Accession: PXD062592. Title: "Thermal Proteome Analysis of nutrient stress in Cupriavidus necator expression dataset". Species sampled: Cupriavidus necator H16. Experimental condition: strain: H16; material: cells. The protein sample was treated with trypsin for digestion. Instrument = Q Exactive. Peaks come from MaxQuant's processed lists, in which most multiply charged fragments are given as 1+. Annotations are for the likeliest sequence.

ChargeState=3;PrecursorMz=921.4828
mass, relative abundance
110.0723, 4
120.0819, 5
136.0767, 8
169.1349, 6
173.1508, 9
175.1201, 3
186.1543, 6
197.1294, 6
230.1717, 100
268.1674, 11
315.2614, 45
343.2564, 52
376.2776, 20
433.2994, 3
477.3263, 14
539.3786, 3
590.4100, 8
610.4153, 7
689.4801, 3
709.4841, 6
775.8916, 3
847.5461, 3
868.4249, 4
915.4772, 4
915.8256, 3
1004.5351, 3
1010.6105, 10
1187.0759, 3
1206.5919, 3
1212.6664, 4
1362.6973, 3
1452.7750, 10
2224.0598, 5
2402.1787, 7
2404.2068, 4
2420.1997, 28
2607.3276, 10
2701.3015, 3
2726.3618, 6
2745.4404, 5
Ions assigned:
* 376.2776 = y1
* 477.3263 = y2
* 590.4100 = y3
* 689.4801 = y4
* 847.5461 = y6
* 1010.6105 = y7
* 1212.6664 = y9
* 2224.0598 = y19
* 2420.1997 = y21
* 343.2564 = b1
* 539.3786 = b3
* 610.4153 = b4
* 709.4841 = b5
* 2402.1787 = y21-H2O
* 315.2614 = a1
* 915.4772 = parent-H2O(3+)
* 169.1349 = internal PV-CO
* 197.1294 = internal PV
* 268.1674 = internal PVA
* 120.0819 = immonium F
* 136.0767 = immonium Y
* 230.1717 = tag ion
Peptide call: (tmt)-IPVAVFEGINAGDSDYSAVITK(tmt) plus a calcium ion in place of two protons (+37.947 Da), site not determined
Chance of being right: 90%
Source protein: ABC-type transporter, periplasmic component: HAAT family (livK1, Q0K8G3)
Species: Cupriavidus necator
Precursor neutral mass: 2761.427 Da